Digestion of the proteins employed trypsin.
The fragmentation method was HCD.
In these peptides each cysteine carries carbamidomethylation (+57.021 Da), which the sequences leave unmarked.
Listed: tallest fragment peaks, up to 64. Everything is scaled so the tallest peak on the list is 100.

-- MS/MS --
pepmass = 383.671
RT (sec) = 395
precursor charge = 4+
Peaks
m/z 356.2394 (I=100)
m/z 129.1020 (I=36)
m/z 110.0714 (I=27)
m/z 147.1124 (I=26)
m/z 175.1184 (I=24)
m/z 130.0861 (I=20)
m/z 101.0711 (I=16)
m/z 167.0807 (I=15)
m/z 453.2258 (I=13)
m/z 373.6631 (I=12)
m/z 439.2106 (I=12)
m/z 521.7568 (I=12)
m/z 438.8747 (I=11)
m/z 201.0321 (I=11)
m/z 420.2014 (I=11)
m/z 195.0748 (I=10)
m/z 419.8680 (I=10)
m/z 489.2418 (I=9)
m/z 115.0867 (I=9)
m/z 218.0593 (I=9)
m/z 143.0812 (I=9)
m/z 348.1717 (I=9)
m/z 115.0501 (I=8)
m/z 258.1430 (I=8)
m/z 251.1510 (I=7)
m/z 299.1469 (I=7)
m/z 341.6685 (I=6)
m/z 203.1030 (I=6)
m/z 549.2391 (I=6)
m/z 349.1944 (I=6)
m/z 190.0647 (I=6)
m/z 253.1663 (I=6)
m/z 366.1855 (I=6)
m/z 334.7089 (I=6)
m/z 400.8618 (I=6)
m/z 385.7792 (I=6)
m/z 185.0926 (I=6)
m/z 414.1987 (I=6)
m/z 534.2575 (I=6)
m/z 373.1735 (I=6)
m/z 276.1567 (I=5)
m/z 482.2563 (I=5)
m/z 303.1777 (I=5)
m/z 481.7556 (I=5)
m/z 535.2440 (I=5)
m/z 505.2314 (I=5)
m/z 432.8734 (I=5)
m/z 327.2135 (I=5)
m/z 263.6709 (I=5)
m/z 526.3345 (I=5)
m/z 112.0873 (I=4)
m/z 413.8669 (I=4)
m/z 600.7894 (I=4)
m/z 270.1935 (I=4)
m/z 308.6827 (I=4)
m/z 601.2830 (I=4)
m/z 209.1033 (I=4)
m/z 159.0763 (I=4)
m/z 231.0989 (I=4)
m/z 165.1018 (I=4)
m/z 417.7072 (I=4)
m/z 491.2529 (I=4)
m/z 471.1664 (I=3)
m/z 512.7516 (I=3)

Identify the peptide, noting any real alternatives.
GCGGGTHSSDRNQAK
Confidence in the match: secure

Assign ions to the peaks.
{"101.0711": "immonium Q", "110.0714": "immonium H", "112.0873": "immonium R-NH3", "129.1020": "y1-H2O", "130.0861": "y1-NH3", "147.1124": "y1", "190.0647": "a2", "218.0593": "b2", "308.6827": "y5²⁺", "348.1717": "y9³⁺", "400.8618": "y11³⁺", "419.8680": "y12³⁺", "420.2014": "y12³⁺ 13C", "438.8747": "y13³⁺", "439.2106": "y13³⁺ 13C", "453.2258": "y8²⁺", "512.7516": "y9-H2O²⁺", "521.7568": "y9²⁺", "600.7894": "y11²⁺"}

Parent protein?
Cilia- and flagella-associated protein 418 (CFAP418, Q96NL8), residues 32 to 46.

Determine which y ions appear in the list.
y1, y5, y8, y9, y11, y12 and y13.